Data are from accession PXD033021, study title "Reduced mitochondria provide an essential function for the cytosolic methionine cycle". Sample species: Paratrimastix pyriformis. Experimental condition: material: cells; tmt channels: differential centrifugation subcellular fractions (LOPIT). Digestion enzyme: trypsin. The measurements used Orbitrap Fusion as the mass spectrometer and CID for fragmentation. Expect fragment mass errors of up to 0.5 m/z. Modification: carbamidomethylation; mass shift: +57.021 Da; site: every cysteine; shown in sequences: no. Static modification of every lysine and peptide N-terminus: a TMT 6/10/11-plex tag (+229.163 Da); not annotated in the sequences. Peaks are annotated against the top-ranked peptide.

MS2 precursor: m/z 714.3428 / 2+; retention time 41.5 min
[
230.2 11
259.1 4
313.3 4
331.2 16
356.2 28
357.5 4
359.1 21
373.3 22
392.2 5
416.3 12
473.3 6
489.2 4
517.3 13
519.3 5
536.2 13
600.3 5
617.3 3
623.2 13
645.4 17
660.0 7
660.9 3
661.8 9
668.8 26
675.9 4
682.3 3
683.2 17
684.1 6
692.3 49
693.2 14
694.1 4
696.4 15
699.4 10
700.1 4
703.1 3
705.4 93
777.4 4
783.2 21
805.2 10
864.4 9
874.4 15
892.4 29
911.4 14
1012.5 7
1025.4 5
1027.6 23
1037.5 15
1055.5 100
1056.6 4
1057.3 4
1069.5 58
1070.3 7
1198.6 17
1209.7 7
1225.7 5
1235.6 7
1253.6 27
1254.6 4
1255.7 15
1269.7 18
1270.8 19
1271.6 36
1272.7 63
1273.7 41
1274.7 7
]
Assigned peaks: {"b7": 1055.5, "precursor-H2O++": 705.4, "y9": 1069.5, "b6": 892.4, "y3-NH3": 356.2, "b9": 1253.6, "y3": 373.3, "b1": 359.1, "y6": 783.2, "b4": 645.4, "a1": 331.2, "b6-H2O": 874.4, "b7-H2O": 1037.5, "y7": 911.4, "y4": 536.2, "b3": 517.3, "y5": 623.2, "b2": 416.3, "b5": 805.2, "a6": 864.4, "y8": 1012.5, "y9 isotope": 1070.3, "b9-H2O": 1235.6, "y4-NH3": 519.3, "a9": 1225.7, "y6++": 392.2, "a3": 489.2, "b7 isotope": 1056.6, "b9 isotope": 1254.6, "y2-NH3": 259.1, "a5": 777.4, "a4": 617.3}
Peptide matches:
1. EGTQCSYPTR	firm
Calculated mass: 1426.6714 Da | Precursor error: -0.2 ppm | Explained intensity: 57% | From protein: Ribokinase (PAPYR_3661, A0ABQ8URC1) | Position in protein: 318-327